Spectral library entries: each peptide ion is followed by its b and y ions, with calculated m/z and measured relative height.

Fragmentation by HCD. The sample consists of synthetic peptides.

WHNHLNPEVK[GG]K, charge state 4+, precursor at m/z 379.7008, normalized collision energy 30
147.113 = 23 (y1)
288.127 = 14 (b4^2)
324.146 = 22 (b2)
344.669 = 14 (b5^2)
357.711 = 10 (y5^2)
389.251 = 30 (y2)
401.691 = 100 (b6^2)
438.188 = 10 (b3)
450.217 = 18 (b7^2)
488.319 = 19 (y3)
514.738 = 11 (b8^2)
575.247 = 30 (b4)
688.331 = 13 (b5)
714.414 = 12 (y5)
802.374 = 25 (b6)

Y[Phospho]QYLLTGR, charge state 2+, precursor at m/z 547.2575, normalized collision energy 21
175.119 = 2 (y1)
232.140 = 18 (y2)
333.188 = 52 (y3)
372.096 = 74 (b2)
425.743 = 4 (y7^2)
446.272 = 69 (y4)
535.159 = 44 (b3)
559.356 = 53 (y5)
648.243 = 25 (b4)
722.420 = 100 (y6)
761.327 = 14 (b5)
862.375 = 5 (b6)

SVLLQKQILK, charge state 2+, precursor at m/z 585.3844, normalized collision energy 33
147.113 = 100 (y1)
187.108 = 100 (b2)
260.197 = 33 (y2)
300.192 = 67 (b3)
413.276 = 44 (b4)
435.792 = 33 (y7^2)
492.334 = 78 (y8^2)
501.340 = 22 (y4)
541.868 = 11 (y9^2)
629.434 = 44 (y5)
757.493 = 78 (y6)
797.488 = 33 (b7)
870.577 = 100 (y7)
910.572 = 22 (b8)
983.661 = 78 (y8)

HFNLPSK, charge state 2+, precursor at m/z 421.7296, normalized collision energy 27
147.113 = 39 (y1)
234.145 = 31 (y2)
256.634 = 1 (b4^2)
285.135 = 58 (b2)
305.161 = 3 (b5^2)
331.198 = 89 (y3)
348.677 = 2 (b6^2)
399.178 = 31 (b3)
444.282 = 12 (y4)
512.262 = 100 (b4)
558.325 = 32 (y5)
609.314 = 8 (b5)
696.346 = 16 (b6)
705.393 = 69 (y6)

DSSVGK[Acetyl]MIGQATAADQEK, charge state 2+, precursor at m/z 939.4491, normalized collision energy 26
276.155 = 3 (y2)
290.098 = 3 (b3)
389.167 = 2 (b4)
404.214 = 4 (y3)
519.241 = 13 (y4)
590.278 = 13 (y5)
616.294 = 19 (b6)
661.315 = 16 (y6)
747.334 = 14 (b7)
762.363 = 19 (y7)
833.400 = 24 (y8)
838.420 = 5 (y16^2)
860.418 = 11 (b8)
917.440 = 3 (b9)
961.458 = 10 (y9)
1018.480 = 100 (y10)
1131.564 = 45 (y11)
1262.604 = 51 (y12)
1432.710 = 3 (y13)
1489.732 = 24 (y14)

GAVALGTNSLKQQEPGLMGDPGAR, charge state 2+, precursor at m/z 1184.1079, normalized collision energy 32
175.119 = 5 (y1)
228.134 = 5 (b3)
299.171 = 7 (b4)
400.230 = 100 (y4)
412.255 = 2 (b5)
572.279 = 3 (y6)
703.319 = 3 (y7)
771.400 = 2 (b9)
949.973 = 2 (y18^2)
970.477 = 20 (y10)
978.484 = 2 (y19^2)
1035.026 = 1 (y20^2)
1070.544 = 3 (y21^2)
1099.520 = 5 (y11)
1120.079 = 2 (y22^2)
1140.637 = 4 (b12)
1227.579 = 3 (y12)
1268.696 = 2 (b13)
1355.637 = 6 (y13)
1397.738 = 6 (b14)
1483.732 = 6 (y14)
1596.816 = 1 (y15)
1683.848 = 2 (y16)
1955.960 = 2 (y19)
1967.985 = 6 (b20)

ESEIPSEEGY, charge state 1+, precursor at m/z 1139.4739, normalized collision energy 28
217.082 = 1 (b2)
239.103 = 1 (y2)
346.124 = 13 (b3)
368.145 = 1 (y3)
459.209 = 3 (b4)
497.188 = 2 (y4)
556.261 = 2 (b5)
584.220 = 2 (y5)
681.273 = 100 (y6)
772.336 = 2 (b7)
794.357 = 5 (y7)
901.379 = 2 (b8)

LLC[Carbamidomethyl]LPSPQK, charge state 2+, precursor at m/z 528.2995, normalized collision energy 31
147.113 = 5 (y1)
227.175 = 24 (b2)
372.224 = 41 (y3)
387.206 = 39 (b3)
415.215 = 5 (y7^2)
459.256 = 10 (y4)
471.758 = 4 (y8^2)
500.290 = 2 (b4)
556.309 = 100 (y5)
669.393 = 30 (y6)
829.424 = 93 (y7)
942.508 = 15 (y8)

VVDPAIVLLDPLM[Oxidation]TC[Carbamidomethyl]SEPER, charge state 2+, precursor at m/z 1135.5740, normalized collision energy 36
175.119 = 36 (y1)
199.144 = 25 (b2)
314.171 = 46 (b3)
401.214 = 100 (y3)
411.224 = 21 (b4)
482.261 = 64 (b5)
530.257 = 14 (y4)
595.345 = 86 (b6)
617.289 = 14 (y5)
618.273 = 7 (y10^2)
694.413 = 32 (b7)
777.320 = 25 (y6)
807.497 = 11 (b8)
878.367 = 25 (y7)
1025.403 = 7 (y8)
1235.539 = 100 (y10)
1350.566 = 29 (y11)
1463.651 = 18 (y12)
1576.734 = 11 (y13)
1675.803 = 11 (y14)

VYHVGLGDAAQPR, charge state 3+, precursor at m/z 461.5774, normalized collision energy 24
136.589 = 3 (y2^2)
175.119 = 7 (y1)
200.619 = 4 (y3^2)
236.137 = 8 (y4^2)
263.139 = 2 (b2)
271.656 = 10 (y5^2)
272.172 = 72 (y2)
329.169 = 3 (y6^2)
335.190 = 1 (b6^2)
357.680 = 1 (y7^2)
363.700 = 2 (b7^2)
400.198 = 18 (b3)
400.230 = 76 (y3)
421.214 = 30 (b8^2)
442.733 = 11 (y9^2)
456.732 = 15 (b9^2)
471.267 = 100 (y4)
492.251 = 3 (b10^2)
499.266 = 9 (b4)
542.305 = 43 (y5)
556.288 = 15 (b5)
560.797 = 4 (y11^2)
642.328 = 8 (y12^2)
657.331 = 13 (y6)
669.372 = 16 (b6)
714.353 = 14 (y7)
726.393 = 10 (b7)
841.420 = 33 (b8)
884.458 = 4 (y9)
912.457 = 21 (b9)
983.495 = 6 (b10)

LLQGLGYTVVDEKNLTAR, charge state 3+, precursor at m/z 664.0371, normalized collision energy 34
175.119 = 22 (y1)
227.175 = 33 (b2)
246.156 = 8 (y2)
347.204 = 14 (y3)
355.234 = 6 (b3)
412.255 = 6 (b4)
416.238 = 10 (y7^2)
460.288 = 12 (y4)
473.751 = 9 (y8^2)
523.285 = 23 (y9^2)
572.820 = 25 (y10^2)
574.331 = 36 (y5)
623.344 = 38 (y11^2)
702.426 = 28 (y6)
704.875 = 13 (y12^2)
733.386 = 51 (y13^2)
789.928 = 13 (y14^2)
818.439 = 38 (y15^2)
831.468 = 49 (y7)
882.468 = 10 (y16^2)
946.495 = 97 (y8)
1045.564 = 100 (y9)
1144.632 = 46 (y10)
1245.680 = 45 (y11)
1408.743 = 6 (y12)
1465.765 = 11 (y13)

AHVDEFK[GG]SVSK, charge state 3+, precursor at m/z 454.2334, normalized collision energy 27
147.113 = 18 (y1)
209.103 = 51 (b2)
234.145 = 53 (y2)
276.624 = 2 (b5^2)
308.172 = 19 (b3)
331.695 = 7 (y5^2)
333.213 = 13 (y3)
405.229 = 9 (y6^2)
420.245 = 100 (y4)
423.199 = 24 (b4)
471.227 = 7 (b7^2)
514.743 = 4 (b8^2)
527.264 = 6 (y8^2)
552.241 = 55 (b5)
576.798 = 6 (y9^2)
607.794 = 2 (b10^2)
645.328 = 5 (y10^2)
662.383 = 28 (y5)
699.310 = 31 (b6)
809.452 = 6 (y6)
938.494 = 3 (y7)
941.448 = 3 (b7)
1053.521 = 3 (y8)

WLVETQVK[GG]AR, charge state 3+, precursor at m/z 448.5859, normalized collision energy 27
175.119 = 11 (y1)
244.651 = 6 (y3^2)
246.156 = 36 (y2)
294.185 = 11 (y4^2)
300.171 = 27 (b2)
358.214 = 2 (y5^2)
399.239 = 8 (b3)
408.738 = 9 (y6^2)
473.259 = 5 (y7^2)
488.294 = 100 (y3)
522.793 = 14 (y8^2)
528.282 = 10 (b4)
579.336 = 5 (y9^2)
587.362 = 84 (y4)
629.329 = 13 (b5)
715.421 = 17 (y5)
757.388 = 6 (b6)
816.469 = 30 (y6)
945.511 = 16 (y7)